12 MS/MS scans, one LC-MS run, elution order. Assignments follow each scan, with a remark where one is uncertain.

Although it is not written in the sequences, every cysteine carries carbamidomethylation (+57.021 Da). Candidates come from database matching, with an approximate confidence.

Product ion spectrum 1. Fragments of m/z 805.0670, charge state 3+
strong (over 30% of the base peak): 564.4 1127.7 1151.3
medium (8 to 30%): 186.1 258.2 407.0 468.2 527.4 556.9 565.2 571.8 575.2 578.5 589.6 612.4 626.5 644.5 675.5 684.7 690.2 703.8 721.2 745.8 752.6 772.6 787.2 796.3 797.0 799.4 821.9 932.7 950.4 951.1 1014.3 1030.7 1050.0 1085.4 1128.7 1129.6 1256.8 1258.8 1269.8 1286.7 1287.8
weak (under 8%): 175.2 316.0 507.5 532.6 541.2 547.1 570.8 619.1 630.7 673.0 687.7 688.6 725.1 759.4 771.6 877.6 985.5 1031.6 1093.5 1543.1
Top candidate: LN(deam)SAGAEQVTGKEPPGGVTSSNSPK
ID confidence: probable, 85%
Theoretical neutral mass: 2412.1769 Da | Explained intensity: 40% | Cleavages seen: 11 of 24 | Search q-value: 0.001 | Residues whose order the peaks leave open: L1-N2, G5-A6, T10-K12, P15-S20, S21-K25
Peak identities: y5 at 532.6, y12++ at 564.4, b7-H2O at 626.5, b7 at 644.5, precursor-H2O+++ at 799.4, y17++ at 821.9, b20-H2O++ at 932.7, y19++ at 950.4, y21++ at 1014.3, y11 at 1030.7, y11 iso1 at 1031.6, y22++ at 1050.0, y23++ at 1093.5, y12 at 1127.7, y12 iso1 at 1128.7, y13 at 1256.8, b13 at 1286.7, b13 iso1 at 1287.8, y16 at 1543.1

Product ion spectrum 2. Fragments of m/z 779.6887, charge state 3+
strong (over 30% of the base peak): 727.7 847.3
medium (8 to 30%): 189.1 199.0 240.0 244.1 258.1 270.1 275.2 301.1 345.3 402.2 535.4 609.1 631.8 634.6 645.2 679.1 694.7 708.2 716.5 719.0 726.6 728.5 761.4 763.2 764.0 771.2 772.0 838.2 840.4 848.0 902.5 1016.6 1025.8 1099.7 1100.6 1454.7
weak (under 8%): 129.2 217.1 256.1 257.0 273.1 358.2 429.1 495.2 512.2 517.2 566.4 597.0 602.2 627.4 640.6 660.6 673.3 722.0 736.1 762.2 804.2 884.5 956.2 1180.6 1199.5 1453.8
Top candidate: N(deam)TAGGDQPAAPGTVGAMNAAGHDQK
ID confidence: confident, 98%
Theoretical neutral mass: 2336.0451 Da | Explained intensity: 53% | Cleavages seen: 13 of 24 | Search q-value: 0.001 | Source protein: Exopolysaccharide production protein YjbE (BK022_15175, A0A1S1P7Y3) | Location: 94-118 | Taxon: Methylorubrum extorquens | Residues whose order the peaks leave open: N1-T2, P8-A9, G12-V14, G15-M17, A19-D23, Q24-K25
Peak identities: y1-H2O at 129.2, a2 at 189.1, b2-H2O at 199.0, b2 at 217.1, b3-H2O at 270.1, y2 at 275.2, b4 at 345.3, b5 at 402.2, b6 at 517.2, y5-H2O at 566.4, b7-H2O at 627.4, b7 at 645.2, y14++ at 679.1, y7 at 726.6, y15++ at 727.7, y16++ at 763.2, y18-H2O++ at 838.2, y8 at 840.4, y18++ at 847.3, b10 at 884.5, y22-H2O++ at 1016.6, y22++ at 1025.8, y11 at 1099.7, y11 iso1 at 1100.6, y12-H2O at 1180.6, y15 at 1453.8

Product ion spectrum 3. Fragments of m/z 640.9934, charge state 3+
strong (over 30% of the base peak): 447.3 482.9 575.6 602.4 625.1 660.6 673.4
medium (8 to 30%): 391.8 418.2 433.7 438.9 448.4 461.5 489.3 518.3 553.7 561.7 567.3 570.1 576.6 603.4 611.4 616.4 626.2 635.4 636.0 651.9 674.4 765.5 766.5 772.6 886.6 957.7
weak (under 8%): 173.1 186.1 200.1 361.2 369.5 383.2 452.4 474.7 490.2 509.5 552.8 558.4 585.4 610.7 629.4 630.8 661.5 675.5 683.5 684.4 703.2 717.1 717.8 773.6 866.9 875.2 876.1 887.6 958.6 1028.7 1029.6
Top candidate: (carb)-EALRDHQAANVALAGGER
ID confidence: likely, 65%
Peak identities: b1 at 173.1, y3 at 361.2, b6++ at 383.2, y4 at 418.2, b7++ at 447.3, b8++ at 482.9, y5 at 489.3, y5 iso1 at 490.2, b9++ at 518.3, y12-H2O++ at 570.1, b10++ at 575.6, y6-NH3 at 585.4, y6 at 602.4, y6 iso1 at 603.4, b5-NH3 at 611.4, b11++ at 625.1, precursor-H2O+++ at 635.4, b12++ at 660.6, y7 at 673.4, y7 iso1 at 674.4, b13++ at 717.1, b6 at 765.5, y8 at 772.6, y8 iso1 at 773.6, y17++ at 875.2, y9 at 886.6, y9 iso1 at 887.6, y10 at 957.7, y10 iso1 at 958.6, y11 at 1028.7

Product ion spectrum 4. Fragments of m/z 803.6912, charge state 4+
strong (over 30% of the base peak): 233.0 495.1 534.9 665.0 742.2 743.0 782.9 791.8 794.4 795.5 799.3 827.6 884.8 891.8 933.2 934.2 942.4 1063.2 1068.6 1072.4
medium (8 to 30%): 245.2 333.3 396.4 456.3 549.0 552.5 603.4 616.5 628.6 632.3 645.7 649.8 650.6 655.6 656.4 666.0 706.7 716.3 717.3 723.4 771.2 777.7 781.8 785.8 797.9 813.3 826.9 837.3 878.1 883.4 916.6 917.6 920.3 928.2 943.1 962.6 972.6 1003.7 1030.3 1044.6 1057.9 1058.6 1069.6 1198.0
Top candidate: RVHTGNPIRPAVLAVAETPYPSLDAEAPLR picked at isotope +1
ID confidence: probable, 95%
Theoretical neutral mass: 3209.7309 Da | Explained intensity: 46% | Cleavages seen: 13 of 29 | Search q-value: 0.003 | Source protein: UDP-N-acetylglucosamine--N-acetylmuramyl-(pentapeptide) pyrophosphoryl-undecaprenol N-acetylglucosamine transferase (murG, A9VWV3) | Location: 161-190 | Taxon: Methylorubrum extorquens | Residues whose order the peaks leave open: R1-N6, P7-V12, P21-L23, A25-E26, A27-R30
Peak identities: b6++ at 333.3, y4 at 456.3, y10++ at 534.9, y11++ at 616.5, b18+++ at 628.6, b12++ at 649.8, y6 at 656.4, y12++ at 665.0, b13++ at 706.7, b14++ at 742.2, y7 at 771.2, b15++ at 791.8, b16++ at 826.9, b17++ at 891.8, b18-H2O++ at 933.2, b18++ at 942.4, b20-H2O++ at 1063.2, y10 at 1068.6, y10 iso1 at 1069.6, b20++ at 1072.4

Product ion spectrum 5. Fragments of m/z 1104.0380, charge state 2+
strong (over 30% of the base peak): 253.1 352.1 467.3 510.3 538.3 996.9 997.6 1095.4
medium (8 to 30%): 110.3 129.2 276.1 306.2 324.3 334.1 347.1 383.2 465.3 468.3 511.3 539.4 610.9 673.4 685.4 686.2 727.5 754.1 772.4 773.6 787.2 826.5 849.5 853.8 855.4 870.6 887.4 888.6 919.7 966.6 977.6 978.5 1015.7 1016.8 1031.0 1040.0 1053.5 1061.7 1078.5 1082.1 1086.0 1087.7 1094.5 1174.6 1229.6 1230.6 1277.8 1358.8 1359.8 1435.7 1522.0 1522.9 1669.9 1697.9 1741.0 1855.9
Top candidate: TLHDAFYETLKDVYYAEK picked at isotope +1
ID confidence: confident, 99%
Theoretical neutral mass: 2205.0630 Da | Explained intensity: 51% | Cleavages seen: 15 of 17 | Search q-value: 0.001 | Residues whose order the peaks leave open: T1-L2, E17-K18
Peak identities: y1-H2O at 129.2, y2 at 276.1, a3 at 324.3, y3 at 347.1, b3 at 352.1, b4 at 467.3, b4 iso1 at 468.3, y4 at 510.3, y4 iso1 at 511.3, b5 at 538.3, b5 iso1 at 539.4, y5 at 673.4, b6 at 685.4, b6 iso1 at 686.2, y6 at 772.4, y6 iso1 at 773.6, y14++ at 870.6, y7 at 887.4, b8 at 977.6, y16++ at 996.9, y8-H2O at 997.6, y8 at 1015.7, b9 at 1078.5, precursor-H2O++ at 1094.5, y10 at 1229.6, y11 at 1358.8

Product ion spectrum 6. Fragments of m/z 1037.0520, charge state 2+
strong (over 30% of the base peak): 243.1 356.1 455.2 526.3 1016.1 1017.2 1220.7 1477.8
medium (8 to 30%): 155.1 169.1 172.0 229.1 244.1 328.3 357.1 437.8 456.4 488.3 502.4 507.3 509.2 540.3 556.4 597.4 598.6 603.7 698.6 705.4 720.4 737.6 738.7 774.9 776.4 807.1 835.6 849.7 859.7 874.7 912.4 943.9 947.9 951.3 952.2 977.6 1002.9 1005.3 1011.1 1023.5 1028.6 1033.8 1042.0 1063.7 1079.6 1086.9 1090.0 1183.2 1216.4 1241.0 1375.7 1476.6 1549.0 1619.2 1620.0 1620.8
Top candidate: (carb)-GAAIVAATGVSVEQATKDSVR
ID confidence: probable, 90%
Theoretical neutral mass: 2072.0862 Da | Explained intensity: 29% | Cleavages seen: 9 of 20 | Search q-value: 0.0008 | Residues whose order the peaks leave open: G1-A2, G9-Q14, T16-R21
Peak identities: b2-NH3 at 155.1, b2 at 172.0, b3 at 243.1, b4 at 356.1, b4 iso1 at 357.1, b5 at 455.2, b6 at 526.3, b7 at 597.4, y6 at 705.4, y7 at 776.4, y17++ at 859.7, y13 at 1375.7, y14 at 1476.6

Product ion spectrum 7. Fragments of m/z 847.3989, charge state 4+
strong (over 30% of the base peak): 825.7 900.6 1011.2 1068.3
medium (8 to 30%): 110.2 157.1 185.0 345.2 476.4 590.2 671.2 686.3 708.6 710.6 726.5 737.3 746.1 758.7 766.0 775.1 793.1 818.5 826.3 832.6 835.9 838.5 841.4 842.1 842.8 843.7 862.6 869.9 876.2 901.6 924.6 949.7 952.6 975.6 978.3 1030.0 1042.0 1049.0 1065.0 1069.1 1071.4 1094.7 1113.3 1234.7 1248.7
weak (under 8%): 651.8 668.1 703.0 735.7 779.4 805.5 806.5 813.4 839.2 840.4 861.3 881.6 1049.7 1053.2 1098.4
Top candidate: SPGGGPYAGLDREPDDGSGAASHGLDGLIQSFER picked at isotope +1
ID confidence: confident, 98%
Theoretical neutral mass: 3384.5607 Da | Explained intensity: 41% | Cleavages seen: 15 of 33 | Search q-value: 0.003 | Source protein: DUF937 domain-containing protein (TK0001_1414, A0A2N9AKY9) | Location: 115-148 | Taxon: Methylorubrum extorquens | Residues whose order the peaks leave open: S1-P2, P6-A8, L10-D11, R12-E13, P14-D15, G17-S22, L25-L28, I29-E33
Peak identities: immonium H at 110.2, a2 or y1-H2O at 157.1, b2 at 185.0, y12++ at 686.3, y21+++ at 710.6, b15++ at 735.7, b24+++ at 737.3, y6 at 779.4, b16++ at 793.1, y23+++ at 805.5, b10-NH3 at 840.4, precursor-H2O++++ at 842.8, b28+++ at 869.9, y25+++ at 881.6, y26+++ at 900.6, y29+++ at 1011.2, y30+++ at 1030.0, y31+++ at 1049.0, y21++ at 1065.0, y32+++ at 1068.3, b33+++ at 1071.4, y11 at 1234.7

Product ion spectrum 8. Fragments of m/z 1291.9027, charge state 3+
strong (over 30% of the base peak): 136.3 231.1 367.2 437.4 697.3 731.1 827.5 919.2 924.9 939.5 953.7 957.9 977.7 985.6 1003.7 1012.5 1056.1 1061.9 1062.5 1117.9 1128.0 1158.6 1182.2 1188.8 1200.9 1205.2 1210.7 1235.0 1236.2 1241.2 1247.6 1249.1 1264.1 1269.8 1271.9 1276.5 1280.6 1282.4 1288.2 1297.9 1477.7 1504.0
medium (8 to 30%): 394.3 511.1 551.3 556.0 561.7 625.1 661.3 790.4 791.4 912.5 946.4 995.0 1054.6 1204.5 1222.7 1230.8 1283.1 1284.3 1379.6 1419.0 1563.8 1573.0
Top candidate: GNNNAYCQDNEVSWVDWGAIGEEERDLAEFTQR picked at isotope +1
ID confidence: likely, 70%
Peak identities: immonium Y at 136.3, y4 at 551.3, y11++ at 697.3, y13++ at 790.4, b16-H2O++ at 924.9, y24+++ at 946.4, y17-H2O++ at 995.0, y18++ at 1061.9, y29+++ at 1158.6, y20++ at 1204.5, y21++ at 1247.6, b11 at 1280.6, b12 at 1379.6, y24++ at 1419.0

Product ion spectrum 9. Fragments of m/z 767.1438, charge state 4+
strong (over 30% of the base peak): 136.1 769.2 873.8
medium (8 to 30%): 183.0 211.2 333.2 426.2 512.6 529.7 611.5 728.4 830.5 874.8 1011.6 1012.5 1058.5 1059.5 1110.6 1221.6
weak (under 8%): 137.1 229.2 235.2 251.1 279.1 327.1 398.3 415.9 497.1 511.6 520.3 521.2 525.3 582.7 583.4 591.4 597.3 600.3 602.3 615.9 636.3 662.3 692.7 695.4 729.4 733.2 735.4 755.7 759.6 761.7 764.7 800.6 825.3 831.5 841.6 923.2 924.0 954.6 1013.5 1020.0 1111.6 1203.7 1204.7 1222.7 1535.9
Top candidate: N(deam)GDKLATELDYVPLPDNVVGLIHEEWK
ID confidence: probable, 90%
Theoretical neutral mass: 3064.5393 Da | Explained intensity: 61% | Cleavages seen: 14 of 26 | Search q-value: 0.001 | Residues whose order the peaks leave open: N1-A6, T7-E8, L9-D10, P15-V18, W26-K27
Peak identities: immonium Y at 136.1, y2 at 333.2, b4-H2O at 398.3, b8++ at 415.9, y13+++ at 512.6, b10++ at 529.7, y4 at 591.4, b6 at 600.3, b11++ at 611.5, y5 at 728.4, y5 iso1 at 729.4, y14++ at 825.3, b8 at 830.5, b8 iso1 at 831.5, y6 at 841.6, y15++ at 873.8, y16++ at 923.2, y7 at 954.6, y8 at 1011.6, y8 iso1 at 1012.5, b10 at 1058.5, b10 iso1 at 1059.5, y9 at 1110.6, y9 iso1 at 1111.6, b11-H2O at 1203.7, b11-H2O iso1 at 1204.7, b11 at 1221.6, b11 iso1 at 1222.7, y13 at 1535.9

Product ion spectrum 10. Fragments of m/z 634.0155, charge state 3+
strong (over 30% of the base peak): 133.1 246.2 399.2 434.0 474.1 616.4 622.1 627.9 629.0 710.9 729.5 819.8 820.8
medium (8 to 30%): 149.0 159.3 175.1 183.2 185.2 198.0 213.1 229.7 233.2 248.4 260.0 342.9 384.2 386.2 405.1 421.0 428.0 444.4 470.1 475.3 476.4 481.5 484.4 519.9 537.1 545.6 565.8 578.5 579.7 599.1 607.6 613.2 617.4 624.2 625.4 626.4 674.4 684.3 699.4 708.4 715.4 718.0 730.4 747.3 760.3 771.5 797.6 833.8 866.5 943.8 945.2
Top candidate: (carb)-KAAEAVALCTLLAAVEAR
ID confidence: unlikely, 25%
Peak identities: y1 at 175.1, y2 at 246.2, b7++ at 342.9, b8++ at 399.2, y4 at 474.1, b6 at 613.2, y6 at 616.4, y6 iso1 at 617.4, b7 at 684.3, y7 at 729.5, y7 iso1 at 730.4, b8 at 797.6, y9 at 943.8

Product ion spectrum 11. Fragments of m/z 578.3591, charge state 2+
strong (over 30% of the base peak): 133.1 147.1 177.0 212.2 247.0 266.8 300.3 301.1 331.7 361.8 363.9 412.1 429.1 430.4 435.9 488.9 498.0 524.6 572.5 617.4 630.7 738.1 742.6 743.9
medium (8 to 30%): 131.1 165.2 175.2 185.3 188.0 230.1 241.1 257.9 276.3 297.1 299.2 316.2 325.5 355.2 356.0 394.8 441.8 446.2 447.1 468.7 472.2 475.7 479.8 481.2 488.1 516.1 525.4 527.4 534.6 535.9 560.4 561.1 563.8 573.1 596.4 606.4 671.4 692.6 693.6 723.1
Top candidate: (carb)-SVALLAQVLAK
ID confidence: probable, 90%
Theoretical neutral mass: 1154.7023 Da | Explained intensity: 19% | Cleavages seen: 7 of 10 | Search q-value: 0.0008 | Residues whose order the peaks leave open: A6-Q7, V8-A10
Peak identities: b1 at 131.1, y1 at 147.1, b2-H2O at 212.2, b2 at 230.1, b3 at 301.1, y4 at 430.4, b5 at 527.4, y7 at 742.6

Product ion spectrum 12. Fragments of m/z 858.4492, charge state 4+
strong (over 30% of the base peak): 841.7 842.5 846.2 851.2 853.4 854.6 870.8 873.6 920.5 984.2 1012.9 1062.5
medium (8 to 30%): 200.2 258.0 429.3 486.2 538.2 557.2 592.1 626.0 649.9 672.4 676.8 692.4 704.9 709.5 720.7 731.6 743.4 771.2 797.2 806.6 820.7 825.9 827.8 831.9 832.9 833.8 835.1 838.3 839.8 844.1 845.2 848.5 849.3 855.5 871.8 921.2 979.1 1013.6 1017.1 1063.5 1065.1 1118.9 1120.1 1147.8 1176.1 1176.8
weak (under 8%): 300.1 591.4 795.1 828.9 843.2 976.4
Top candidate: (carb)-GAQEGADAAGPIGGIVGGAVGAATGTIGGILGVEDRPR
ID confidence: likely, 80%
Peak identities: b3 at 300.1, b4 at 429.3, b5 at 486.2, b6 at 557.2, y5 or b7 at 672.4, y14++ at 720.7, b8 at 743.4, b19++ at 797.2, y16++ at 806.6, b10-H2O at 853.4, y18++ at 870.8, y29+++ at 873.6, y21++ at 984.2, y22++ at 1012.9, y23++ at 1062.5, y24++ at 1118.9, y26++ at 1176.1

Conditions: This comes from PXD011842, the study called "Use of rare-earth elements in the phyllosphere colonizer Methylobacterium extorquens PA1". Source organism: Methylorubrum extorquens PA1. Sample conditions: strain: PA1; material: bacterial cells; setting: in planta (Arabidopsis thaliana phyllosphere). Proteins were cut into peptides with trypsin. The instrument was Orbitrap Fusion, and the fragmentation method was HCD. MS2 resolution: low (0.5 m/z tolerance).